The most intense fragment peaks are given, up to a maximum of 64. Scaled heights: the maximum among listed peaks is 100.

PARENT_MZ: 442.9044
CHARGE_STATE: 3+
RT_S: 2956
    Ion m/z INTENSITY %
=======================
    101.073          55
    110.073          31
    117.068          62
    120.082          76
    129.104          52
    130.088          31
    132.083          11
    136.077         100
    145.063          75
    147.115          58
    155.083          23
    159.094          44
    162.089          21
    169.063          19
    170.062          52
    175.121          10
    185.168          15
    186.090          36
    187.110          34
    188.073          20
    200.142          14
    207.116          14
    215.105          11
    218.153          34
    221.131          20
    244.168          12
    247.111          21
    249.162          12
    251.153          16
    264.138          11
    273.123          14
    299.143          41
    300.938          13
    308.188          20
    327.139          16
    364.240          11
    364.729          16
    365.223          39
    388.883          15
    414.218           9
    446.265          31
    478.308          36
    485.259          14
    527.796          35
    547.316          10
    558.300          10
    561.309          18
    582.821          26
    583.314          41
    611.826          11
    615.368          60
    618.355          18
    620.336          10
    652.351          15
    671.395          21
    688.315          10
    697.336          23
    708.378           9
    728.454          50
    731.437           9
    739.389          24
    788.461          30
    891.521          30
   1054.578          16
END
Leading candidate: SGQYYLHLFAK
Assignment confidence: 99%
Mods: none | Chemical formula: C64H91N15O16 | Monoisotopic mass: 1325.6768 Da | Explained intensity: 65% | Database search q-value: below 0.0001 | Order taken from the database: none
Labelled peaks: 136.077 imm Y, 120.082 imm F, 145.063 b2, 117.068 a2, 615.368 y5, 147.115 y1, 101.073 imm Q, 129.104 y1-H2O, 728.454 y6, 299.143 int(YY-CO), 583.314 y9-NH3^2, 365.223 y3, 186.090 int(GQ), 478.308 y4, 527.796 y8^2, 218.153 y2, 110.073 imm H, 130.088 y1-NH3, 446.265 y7^2, 891.521 y7, 308.188 y5^2, 327.139 int(YY), 1054.578 y8, 251.153 int(LH), 364.729 y6^2, 200.142 y2-H2O, 273.123 b3, 611.826 y10-NH3^2, 364.240 int(LHL), 620.336 y10^2, 414.218 int(YLH)

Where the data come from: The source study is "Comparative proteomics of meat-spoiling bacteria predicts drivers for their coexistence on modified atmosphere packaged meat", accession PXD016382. Experimental condition: material: bacterial cells; medium: meat simulation medium; time: exponential growth phase. The proteins underwent trypsin digestion. Setup: Q Exactive HF-X, HCD.